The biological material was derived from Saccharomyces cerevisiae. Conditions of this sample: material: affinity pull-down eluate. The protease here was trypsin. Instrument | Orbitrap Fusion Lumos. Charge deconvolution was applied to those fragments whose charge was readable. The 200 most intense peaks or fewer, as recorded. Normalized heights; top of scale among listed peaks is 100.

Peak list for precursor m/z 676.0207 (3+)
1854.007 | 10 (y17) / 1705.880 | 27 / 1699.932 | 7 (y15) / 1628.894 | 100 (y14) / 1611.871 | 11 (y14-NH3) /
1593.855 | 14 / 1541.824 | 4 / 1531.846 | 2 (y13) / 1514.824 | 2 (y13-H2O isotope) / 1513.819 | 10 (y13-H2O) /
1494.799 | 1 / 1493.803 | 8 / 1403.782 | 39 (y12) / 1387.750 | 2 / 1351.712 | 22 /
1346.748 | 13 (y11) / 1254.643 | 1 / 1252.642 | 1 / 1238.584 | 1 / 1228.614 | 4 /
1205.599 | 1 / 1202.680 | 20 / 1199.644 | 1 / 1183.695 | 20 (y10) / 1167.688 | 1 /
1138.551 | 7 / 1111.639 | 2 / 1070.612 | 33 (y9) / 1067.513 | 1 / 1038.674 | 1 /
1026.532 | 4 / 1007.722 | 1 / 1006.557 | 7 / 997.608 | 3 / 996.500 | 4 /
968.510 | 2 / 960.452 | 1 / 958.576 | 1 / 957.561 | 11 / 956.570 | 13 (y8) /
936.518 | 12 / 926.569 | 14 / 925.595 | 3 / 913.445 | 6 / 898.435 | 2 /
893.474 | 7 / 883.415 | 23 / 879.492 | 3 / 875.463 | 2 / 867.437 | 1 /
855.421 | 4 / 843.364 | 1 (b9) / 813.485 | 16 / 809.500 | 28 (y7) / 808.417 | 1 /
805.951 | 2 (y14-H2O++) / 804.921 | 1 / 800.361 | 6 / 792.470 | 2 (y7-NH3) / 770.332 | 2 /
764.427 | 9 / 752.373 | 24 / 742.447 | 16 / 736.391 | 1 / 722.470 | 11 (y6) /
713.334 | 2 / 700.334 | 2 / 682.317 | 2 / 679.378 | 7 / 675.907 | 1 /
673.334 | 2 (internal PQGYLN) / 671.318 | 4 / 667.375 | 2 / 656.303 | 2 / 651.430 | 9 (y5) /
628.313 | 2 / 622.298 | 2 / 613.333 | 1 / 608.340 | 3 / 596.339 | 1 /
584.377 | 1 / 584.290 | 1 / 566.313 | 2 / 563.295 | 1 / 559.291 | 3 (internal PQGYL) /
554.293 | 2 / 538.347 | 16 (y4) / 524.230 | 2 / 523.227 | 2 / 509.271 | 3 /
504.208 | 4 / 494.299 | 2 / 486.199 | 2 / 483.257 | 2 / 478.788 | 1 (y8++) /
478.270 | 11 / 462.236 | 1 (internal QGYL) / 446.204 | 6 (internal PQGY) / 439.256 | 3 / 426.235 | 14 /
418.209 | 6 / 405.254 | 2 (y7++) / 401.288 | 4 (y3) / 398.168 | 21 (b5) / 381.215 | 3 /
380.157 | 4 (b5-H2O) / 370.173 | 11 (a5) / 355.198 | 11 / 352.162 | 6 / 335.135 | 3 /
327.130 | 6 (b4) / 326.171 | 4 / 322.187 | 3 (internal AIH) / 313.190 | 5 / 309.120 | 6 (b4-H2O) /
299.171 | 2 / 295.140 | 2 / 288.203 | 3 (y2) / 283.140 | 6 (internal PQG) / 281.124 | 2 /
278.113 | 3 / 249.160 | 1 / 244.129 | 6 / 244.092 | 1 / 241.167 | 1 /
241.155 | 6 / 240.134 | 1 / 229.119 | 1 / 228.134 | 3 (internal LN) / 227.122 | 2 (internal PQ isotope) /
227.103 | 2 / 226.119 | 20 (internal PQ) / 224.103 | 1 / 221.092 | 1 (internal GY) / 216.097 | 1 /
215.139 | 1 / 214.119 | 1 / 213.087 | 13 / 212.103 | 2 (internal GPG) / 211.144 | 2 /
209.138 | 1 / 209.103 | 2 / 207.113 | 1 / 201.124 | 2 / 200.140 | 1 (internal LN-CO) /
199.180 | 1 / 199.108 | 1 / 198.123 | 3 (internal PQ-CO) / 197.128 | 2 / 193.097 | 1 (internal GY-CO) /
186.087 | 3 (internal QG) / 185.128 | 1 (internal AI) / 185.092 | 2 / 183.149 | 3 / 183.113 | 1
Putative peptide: N(+0.98)GPGAPQGYLNFSAIHLLR
How sure: 0.95
Competing matches: none found
Molecular formula: C92H140N26O26 | Matched intensity: 47% | Bond coverage: 15 of 18 | Protein: Protein SDA1 (SDA1, P53313) | Position in protein: 319-337 | Species: Saccharomyces cerevisiae